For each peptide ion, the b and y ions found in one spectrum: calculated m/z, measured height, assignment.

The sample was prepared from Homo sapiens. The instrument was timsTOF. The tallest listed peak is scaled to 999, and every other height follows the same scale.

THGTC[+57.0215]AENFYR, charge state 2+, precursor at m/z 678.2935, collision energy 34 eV
239.114 999 b2
397.183 254 b4
557.214 223 b5
599.294 383 y4
628.251 683 b6
728.336 259 y5
757.293 254 b7
799.373 166 y6
959.404 191 y7
1060.452 362 y8
1117.473 616 y9

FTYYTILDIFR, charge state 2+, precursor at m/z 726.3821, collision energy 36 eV
249.123 244 b2
322.187 275 y2
412.187 300 b3
435.271 241 y3
550.298 266 y4
575.250 226 b4
663.382 405 y5
676.298 220 b5
776.466 402 y6
789.382 223 b6
877.514 999 y7
1040.578 346 y8
1203.641 210 y9
1304.688 210 y10

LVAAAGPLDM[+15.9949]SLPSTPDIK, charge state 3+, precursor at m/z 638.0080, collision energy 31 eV
284.197 713 b3
355.234 999 b4
779.395 657 y15++
814.914 775 y16++
850.432 471 y17++